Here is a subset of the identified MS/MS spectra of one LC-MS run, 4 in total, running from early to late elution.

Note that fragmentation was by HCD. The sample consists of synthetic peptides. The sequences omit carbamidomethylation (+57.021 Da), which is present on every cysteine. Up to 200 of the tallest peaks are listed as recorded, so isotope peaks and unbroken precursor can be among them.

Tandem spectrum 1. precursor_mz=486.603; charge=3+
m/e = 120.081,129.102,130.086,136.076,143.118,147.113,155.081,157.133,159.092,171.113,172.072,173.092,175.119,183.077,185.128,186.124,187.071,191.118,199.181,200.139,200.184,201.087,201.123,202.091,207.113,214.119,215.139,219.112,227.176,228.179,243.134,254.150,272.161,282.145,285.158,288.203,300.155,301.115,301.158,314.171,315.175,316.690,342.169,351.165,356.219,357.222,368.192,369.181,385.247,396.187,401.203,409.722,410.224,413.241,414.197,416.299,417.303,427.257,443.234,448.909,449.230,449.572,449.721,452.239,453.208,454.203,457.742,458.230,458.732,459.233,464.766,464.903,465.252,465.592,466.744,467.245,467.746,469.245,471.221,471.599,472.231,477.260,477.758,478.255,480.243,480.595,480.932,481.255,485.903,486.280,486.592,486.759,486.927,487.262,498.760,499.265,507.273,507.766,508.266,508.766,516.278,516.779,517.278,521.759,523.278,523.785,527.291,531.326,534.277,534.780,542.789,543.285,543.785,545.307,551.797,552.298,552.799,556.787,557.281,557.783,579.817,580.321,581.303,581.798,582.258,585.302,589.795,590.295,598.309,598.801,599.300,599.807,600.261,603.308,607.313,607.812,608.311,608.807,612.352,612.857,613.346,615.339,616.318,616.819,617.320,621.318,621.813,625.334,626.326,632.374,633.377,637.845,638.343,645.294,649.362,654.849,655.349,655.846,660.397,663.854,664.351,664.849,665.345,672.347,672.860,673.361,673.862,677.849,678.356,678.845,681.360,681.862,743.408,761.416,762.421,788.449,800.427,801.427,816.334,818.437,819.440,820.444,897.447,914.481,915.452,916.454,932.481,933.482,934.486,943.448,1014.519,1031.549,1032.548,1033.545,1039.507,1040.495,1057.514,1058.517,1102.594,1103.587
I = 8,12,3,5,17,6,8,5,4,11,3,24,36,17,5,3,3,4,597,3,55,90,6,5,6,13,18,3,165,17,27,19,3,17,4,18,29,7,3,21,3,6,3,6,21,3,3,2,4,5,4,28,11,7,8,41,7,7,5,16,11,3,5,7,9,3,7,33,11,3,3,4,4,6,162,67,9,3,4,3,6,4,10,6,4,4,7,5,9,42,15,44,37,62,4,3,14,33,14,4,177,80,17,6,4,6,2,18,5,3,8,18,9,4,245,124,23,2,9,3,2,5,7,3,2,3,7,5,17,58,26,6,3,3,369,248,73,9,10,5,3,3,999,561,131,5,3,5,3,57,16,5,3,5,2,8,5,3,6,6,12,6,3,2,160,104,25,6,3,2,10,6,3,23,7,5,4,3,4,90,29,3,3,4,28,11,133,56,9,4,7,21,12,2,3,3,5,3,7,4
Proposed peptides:
1. LIEAVNGETDKIR	99%
Elemental formula: C62H108N18O22
Bonds covered: 12 of 12
Stretches of unproven order: none
Fragment ions: internal AV-CO = 143.118, internal AV = 171.113, internal NG = 172.072, internal EA-CO = 173.092, y1 = 175.119, internal EA-H2O = 183.077, internal VN-CO = 186.124, internal GE = 187.071, a2 = 199.181, y3-NH3++ = 200.139, a2 isotope = 200.184, internal EA = 201.087, internal EA isotope = 202.091, internal VN = 214.119, internal IE-CO = 215.139, b2 = 227.176, b2 isotope = 228.179, internal IE = 243.134, internal EAV-H2O = 282.145, internal AVN = 285.158, y2 = 288.203, internal EAV = 300.155, internal NGE = 301.115, internal EAV isotope = 301.158, internal IEA = 314.171, internal IEA isotope = 315.175, y5++ = 316.690, b3 = 356.219, b3 isotope = 357.222, y7++ = 409.722, y7++ isotope = 410.224, internal IEAV = 413.241, internal EAVN = 414.197, y3 = 416.299, y3 isotope = 417.303, b4 = 427.257, y12+++ = 448.909, y8-H2O++ = 457.742, y8-NH3++ = 458.230, y8-NH3++ isotope = 458.732, y8-NH3++ 2nd isotope = 459.233, y8++ = 466.744, y8++ isotope = 467.245, y8++ 2nd isotope = 467.746, p-H2O+++ = 480.595, p-NH3+++ = 480.932, y9-H2O++ = 507.273, y9-NH3++ = 507.766, y9-NH3++ isotope = 508.266, y9-NH3++ 2nd isotope = 508.766, y9++ = 516.278, y9++ isotope = 516.779, y9++ 2nd isotope = 517.278, y4 = 531.326, y10-H2O++ = 542.789, y10-NH3++ = 543.285, y10-NH3++ isotope = 543.785, y10++ = 551.797, y10++ isotope = 552.298, y10++ 2nd isotope = 552.799, y11-H2O++ = 607.313, y11-H2O++ isotope = 607.812, y11-H2O++ 2nd isotope = 608.311, y11-H2O++ 3rd isotope = 608.807, y11++ = 616.318, y11++ isotope = 616.819, y11++ 2nd isotope = 617.320, y5 = 632.374, y5 isotope = 633.377, y12-H2O++ = 663.854, y12-NH3++ = 664.351, y12-NH3++ isotope = 664.849, y12-NH3++ 2nd isotope = 665.345, y12++ = 672.860, y12++ isotope = 673.361, y12++ 2nd isotope = 673.862, y6-H2O = 743.408, y6 = 761.416, y6 isotope = 762.421, y7-H2O = 800.427, y7-H2O isotope = 801.427, y7 = 818.437, y7 isotope = 819.440, y7 2nd isotope = 820.444, y8-NH3 = 915.452, y8-NH3 isotope = 916.454, y8 = 932.481, y8 isotope = 933.482, y8 2nd isotope = 934.486, y9-NH3 = 1014.519, y9 = 1031.549, y9 isotope = 1032.548, y9 2nd isotope = 1033.545, y10 = 1102.594

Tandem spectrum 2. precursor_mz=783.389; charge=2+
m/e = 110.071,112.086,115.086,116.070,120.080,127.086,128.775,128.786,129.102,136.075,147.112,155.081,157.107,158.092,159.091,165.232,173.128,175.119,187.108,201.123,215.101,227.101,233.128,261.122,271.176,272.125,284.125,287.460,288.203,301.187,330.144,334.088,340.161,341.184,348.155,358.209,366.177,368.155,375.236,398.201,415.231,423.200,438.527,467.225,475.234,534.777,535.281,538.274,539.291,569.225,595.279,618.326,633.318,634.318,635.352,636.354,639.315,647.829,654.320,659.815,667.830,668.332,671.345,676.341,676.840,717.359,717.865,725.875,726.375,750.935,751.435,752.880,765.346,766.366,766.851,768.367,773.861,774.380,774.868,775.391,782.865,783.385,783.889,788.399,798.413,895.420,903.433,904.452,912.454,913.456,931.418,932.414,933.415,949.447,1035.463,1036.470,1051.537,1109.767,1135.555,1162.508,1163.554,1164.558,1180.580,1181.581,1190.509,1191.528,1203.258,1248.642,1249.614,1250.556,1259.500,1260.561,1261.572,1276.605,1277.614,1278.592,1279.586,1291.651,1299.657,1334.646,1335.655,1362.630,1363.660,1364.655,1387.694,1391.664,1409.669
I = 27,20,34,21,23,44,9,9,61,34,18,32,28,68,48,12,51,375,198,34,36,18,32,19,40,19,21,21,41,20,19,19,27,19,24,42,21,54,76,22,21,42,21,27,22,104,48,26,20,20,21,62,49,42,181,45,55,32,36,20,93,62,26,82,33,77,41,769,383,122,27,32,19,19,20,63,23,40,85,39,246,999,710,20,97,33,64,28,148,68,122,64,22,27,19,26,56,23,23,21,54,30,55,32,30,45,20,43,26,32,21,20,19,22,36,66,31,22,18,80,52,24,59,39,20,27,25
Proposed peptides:
1. DVGPERNYPYSLR	99%
Elemental formula: C69H104N20O22
Bonds covered: 10 of 12
Stretches of unproven order: P4-E5, P9-Y10
Fragment ions: R-NH3 immonium = 112.086, internal GP-CO = 127.086, Y immonium = 136.075, internal GP = 155.081, y1-H2O = 157.107, y1-NH3 = 158.092, internal SL-CO = 173.128, y1 = 175.119, a2 = 187.108, internal SL = 201.123, b2 = 215.101, internal PE = 227.101, internal YP-CO = 233.128, internal YP = 261.122, y2-NH3 = 271.176, b3 = 272.125, internal GPE = 284.125, y2 = 288.203, internal PYS-H2O = 330.144, internal PYS = 348.155, y3-NH3 = 358.209, y3 = 375.236, y8++ = 534.777, y8++ isotope = 535.281, y5-NH3 = 618.326, y5 = 635.352, y5 isotope = 636.354, y10-NH3++ = 639.315, y10++ = 647.829, b6 = 654.320, y11-NH3++ = 667.830, y11-NH3++ isotope = 668.332, y11++ = 676.341, y11++ isotope = 676.840, y12-NH3++ = 717.359, y12-NH3++ isotope = 717.865, y12++ = 725.875, y12++ isotope = 726.375, b7 = 768.367, p-H2O++ = 774.380, p-NH3++ = 774.868, p++ = 783.385, p++ isotope = 783.889, y6 = 798.413, y7-NH3 = 895.420, a8 = 903.433, y7 = 912.454, y7 isotope = 913.456, b8 = 931.418, b8 isotope = 932.414, b8 2nd isotope = 933.415, y8-NH3 = 1051.537, a10 = 1163.554, a10 isotope = 1164.558, y9-NH3 = 1180.580, y9-NH3 isotope = 1181.581, b10 = 1191.528, b11-H2O = 1260.561, b11-H2O isotope = 1261.572, y10-NH3 = 1277.614, b11 = 1278.592, b11 isotope = 1279.586, y11-NH3 = 1334.646, y11-NH3 isotope = 1335.655, a12 = 1363.660, a12 isotope = 1364.655, b12 = 1391.664

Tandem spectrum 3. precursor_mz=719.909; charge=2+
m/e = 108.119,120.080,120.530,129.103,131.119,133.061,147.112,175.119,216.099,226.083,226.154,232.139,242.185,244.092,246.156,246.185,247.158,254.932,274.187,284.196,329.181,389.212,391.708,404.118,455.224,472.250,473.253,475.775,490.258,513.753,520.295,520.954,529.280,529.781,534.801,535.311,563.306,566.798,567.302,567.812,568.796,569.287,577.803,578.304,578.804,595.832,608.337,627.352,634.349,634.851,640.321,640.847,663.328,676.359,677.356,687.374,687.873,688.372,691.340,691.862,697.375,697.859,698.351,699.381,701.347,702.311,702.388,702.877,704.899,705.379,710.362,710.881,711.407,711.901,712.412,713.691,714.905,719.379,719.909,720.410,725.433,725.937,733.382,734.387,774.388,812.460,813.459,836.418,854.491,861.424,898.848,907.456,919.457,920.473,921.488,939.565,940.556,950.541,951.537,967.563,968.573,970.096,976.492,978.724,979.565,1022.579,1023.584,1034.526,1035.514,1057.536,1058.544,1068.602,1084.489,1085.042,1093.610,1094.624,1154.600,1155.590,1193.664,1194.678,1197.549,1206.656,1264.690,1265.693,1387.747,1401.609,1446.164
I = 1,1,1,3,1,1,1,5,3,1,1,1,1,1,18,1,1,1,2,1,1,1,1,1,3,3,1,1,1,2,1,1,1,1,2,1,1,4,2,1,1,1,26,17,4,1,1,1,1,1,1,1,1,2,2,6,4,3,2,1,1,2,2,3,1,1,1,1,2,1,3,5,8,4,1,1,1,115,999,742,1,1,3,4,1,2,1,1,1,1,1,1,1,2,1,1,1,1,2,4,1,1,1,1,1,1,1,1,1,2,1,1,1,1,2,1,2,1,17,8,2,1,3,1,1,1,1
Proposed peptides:
1. SQLAARINLPEAR	99%
Elemental formula: C61H107N21O19
Bonds covered: 9 of 12
Stretches of unproven order: S1-Q2, A5-R6, P10-E11
Fragment ions: y1 = 175.119, b2 = 216.099, y2 = 246.156, y2 isotope = 247.158, b3 = 329.181, y4-NH3 = 455.224, y4 = 472.250, y4 isotope = 473.253, b9-NH3++ = 475.775, y9++ = 520.295, b6 = 627.352, y6 = 699.381, p-NH3++ = 711.407, p++ = 719.909, p++ isotope = 720.410, y7 = 812.460, y7 isotope = 813.459, b8 = 854.491, a9 = 939.565, b9-NH3 = 950.541, y8-NH3 = 951.537, b9 = 967.563, b9 isotope = 968.573, y9-NH3 = 1022.579, y9-NH3 isotope = 1023.584, y10-NH3 = 1093.610, b11 = 1193.664, b12 = 1264.690, b12 isotope = 1265.693

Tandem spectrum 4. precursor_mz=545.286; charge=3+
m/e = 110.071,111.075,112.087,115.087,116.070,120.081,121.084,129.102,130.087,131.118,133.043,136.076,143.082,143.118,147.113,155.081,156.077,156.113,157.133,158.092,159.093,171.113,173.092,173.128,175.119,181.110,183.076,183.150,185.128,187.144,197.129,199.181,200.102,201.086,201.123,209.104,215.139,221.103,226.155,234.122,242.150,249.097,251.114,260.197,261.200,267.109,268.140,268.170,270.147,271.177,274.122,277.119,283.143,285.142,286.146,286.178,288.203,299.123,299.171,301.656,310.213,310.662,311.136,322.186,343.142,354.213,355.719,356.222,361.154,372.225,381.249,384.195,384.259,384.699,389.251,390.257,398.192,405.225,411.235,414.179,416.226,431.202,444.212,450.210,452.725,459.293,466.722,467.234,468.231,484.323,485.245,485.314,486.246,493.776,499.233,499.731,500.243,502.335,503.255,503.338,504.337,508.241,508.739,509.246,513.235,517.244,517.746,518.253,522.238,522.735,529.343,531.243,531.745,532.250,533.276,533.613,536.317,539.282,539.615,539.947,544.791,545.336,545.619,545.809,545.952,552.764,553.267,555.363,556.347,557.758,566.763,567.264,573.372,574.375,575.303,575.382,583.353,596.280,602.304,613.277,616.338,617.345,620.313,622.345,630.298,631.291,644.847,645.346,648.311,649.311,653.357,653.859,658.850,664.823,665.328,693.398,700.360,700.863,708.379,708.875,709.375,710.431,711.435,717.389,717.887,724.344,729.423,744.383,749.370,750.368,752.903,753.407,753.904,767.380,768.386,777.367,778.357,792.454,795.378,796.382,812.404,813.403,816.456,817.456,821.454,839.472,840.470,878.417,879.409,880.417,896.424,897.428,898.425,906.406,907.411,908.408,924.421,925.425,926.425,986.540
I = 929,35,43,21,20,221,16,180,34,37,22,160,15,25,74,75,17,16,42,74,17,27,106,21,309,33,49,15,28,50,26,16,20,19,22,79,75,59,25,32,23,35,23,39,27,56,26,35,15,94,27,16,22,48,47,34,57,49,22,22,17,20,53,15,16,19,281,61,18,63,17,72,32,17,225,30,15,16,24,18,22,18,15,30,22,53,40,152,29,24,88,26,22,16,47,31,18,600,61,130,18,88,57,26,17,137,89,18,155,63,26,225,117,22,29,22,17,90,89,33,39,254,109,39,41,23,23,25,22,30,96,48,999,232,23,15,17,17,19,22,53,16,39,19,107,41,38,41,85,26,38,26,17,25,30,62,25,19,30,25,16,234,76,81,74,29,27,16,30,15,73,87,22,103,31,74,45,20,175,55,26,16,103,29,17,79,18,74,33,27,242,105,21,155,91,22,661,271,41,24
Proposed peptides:
1. EAQRYFEHALTLR	99%
Elemental formula: C73H112N22O21
Bonds covered: 12 of 12
Stretches of unproven order: none
Fragment ions: H immonium = 110.071, H immonium isotope = 111.075, R-NH3 immonium = 112.087, F immonium = 120.081, F immonium isotope = 121.084, Y immonium = 136.076, internal AL-CO = 157.133, y1-NH3 = 158.092, a2 = 173.092, y1 = 175.119, internal HA-CO = 181.110, b2-H2O = 183.076, internal AL = 185.128, internal LT-CO = 187.144, internal LT-H2O = 197.129, internal AQ = 200.102, b2 = 201.086, internal HA = 209.104, internal LT = 215.139, b4-H2O++ = 234.122, internal EH-H2O = 249.097, internal EH = 267.109, y2-NH3 = 271.177, internal FE = 277.119, internal ALT = 286.178, y2 = 288.203, b3-H2O = 311.136, internal HAL = 322.186, y6++ = 355.719, y6++ isotope = 356.222, y3-NH3 = 372.225, y3 = 389.251, y3 isotope = 390.257, b6++ = 398.192, y7-H2O++ = 411.235, internal FEH = 414.179, b4-H2O = 467.234, y4-H2O = 484.323, b4 = 485.245, b4 isotope = 486.246, y8++ = 493.776, y4 = 502.335, y4 isotope = 503.338, y4 2nd isotope = 504.337, b8-H2O++ = 522.238, b8-H2O++ isotope = 522.735, b8++ = 531.243, b8++ isotope = 531.745, b8++ 2nd isotope = 532.250, p-H2O+++ = 539.282, p-H2O+++ isotope = 539.615, p-H2O+++ 2nd isotope = 539.947, y5-H2O = 555.363, y5-NH3 = 556.347, b9-H2O++ = 557.758, b9++ = 566.763, b9++ isotope = 567.264, y5 = 573.372, y5 isotope = 574.375, y9++ = 575.303, y5 2nd isotope = 575.382, internal RYFE = 596.280, a5 = 620.313, b5-H2O = 630.298, y10-NH3++ = 644.847, y10-NH3++ isotope = 645.346, b5 = 648.311, b5 isotope = 649.311, y10++ = 653.357, y10++ isotope = 653.859, b11-H2O++ = 664.823, b11-H2O++ isotope = 665.328, y6-NH3 = 693.398, y11-H2O++ = 708.379, y11-H2O++ isotope = 708.875, y11-H2O++ 2nd isotope = 709.375, y6 = 710.431, y6 isotope = 711.435, y11++ = 717.389, y11++ isotope = 717.887, y12++ = 752.903, y12++ isotope = 753.407, y12++ 2nd isotope = 753.904, a6 = 767.380, a6 isotope = 768.386, b6-H2O = 777.367, b6-NH3 = 778.357, b6 = 795.378, b6 isotope = 796.382, y7 = 839.472, y7 isotope = 840.470, a7 = 896.424, a7 isotope = 897.428, a7 2nd isotope = 898.425, b7-H2O = 906.406, b7-H2O isotope = 907.411, b7-H2O 2nd isotope = 908.408, b7 = 924.421, b7 isotope = 925.425, b7 2nd isotope = 926.425, y8 = 986.540